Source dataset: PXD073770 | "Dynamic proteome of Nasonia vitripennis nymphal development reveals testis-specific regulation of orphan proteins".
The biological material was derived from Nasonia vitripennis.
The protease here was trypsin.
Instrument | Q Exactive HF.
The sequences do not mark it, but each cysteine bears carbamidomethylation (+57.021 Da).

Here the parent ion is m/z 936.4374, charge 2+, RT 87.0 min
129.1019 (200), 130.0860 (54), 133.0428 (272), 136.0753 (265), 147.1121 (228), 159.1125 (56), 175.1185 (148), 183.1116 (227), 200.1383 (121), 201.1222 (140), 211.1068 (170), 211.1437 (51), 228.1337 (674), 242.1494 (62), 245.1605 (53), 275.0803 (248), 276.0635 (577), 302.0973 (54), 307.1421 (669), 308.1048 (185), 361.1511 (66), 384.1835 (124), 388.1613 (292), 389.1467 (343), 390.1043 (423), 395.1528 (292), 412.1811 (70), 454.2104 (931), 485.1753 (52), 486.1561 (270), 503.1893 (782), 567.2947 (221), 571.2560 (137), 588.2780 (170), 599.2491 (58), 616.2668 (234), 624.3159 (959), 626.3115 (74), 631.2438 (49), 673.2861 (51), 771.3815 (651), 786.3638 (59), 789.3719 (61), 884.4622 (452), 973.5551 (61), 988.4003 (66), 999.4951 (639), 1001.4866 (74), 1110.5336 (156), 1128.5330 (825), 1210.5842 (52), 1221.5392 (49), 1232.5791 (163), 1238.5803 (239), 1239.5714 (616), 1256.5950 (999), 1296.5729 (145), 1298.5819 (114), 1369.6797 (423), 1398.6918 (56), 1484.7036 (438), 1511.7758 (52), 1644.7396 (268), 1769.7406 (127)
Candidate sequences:
* LNCDIQEDLFGLFCK	confident, 99%
PTMs: only the fixed ones
Monoisotopic mass: 1870.8594 Da
Protein match: E1 ubiquitin-activating enzyme (A0A7M7T829)
Species: Nasonia vitripennis
Observed mass: 1870.860 Da
Residues the ladder does not order: L1-N2
Assigned peaks:
- y1, 147.1121
- y2, 307.1421
- y3, 454.2104
- y4, 567.2947
- y5, 624.3159
- y6, 771.3815
- y7, 884.4622
- y8, 999.4951
- y9, 1128.5330
- y10, 1256.5950
- y11, 1369.6797
- y12, 1484.7036
- y13, 1644.7396
- b2, 228.1337
- b3, 388.1613
- b4, 503.1893
- b5, 616.2668
- b8, 988.4003
- y1-18, 129.1019
- y1-17, 130.0860
- y9-18, 1110.5336
- y10-18, 1238.5803
- y10-17, 1239.5714
- b2-17, 211.1068
- b4-18, 485.1753
- b5-17, 599.2491
- a2, 200.1383
- a5, 588.2780
- int IQ, 242.1494
- int NC, 275.0803
- int CD, 276.0635
- int FC, 308.1048
- int CDI, 389.1467
- int NCD, 390.1043
- imm(C(cam)), 133.0428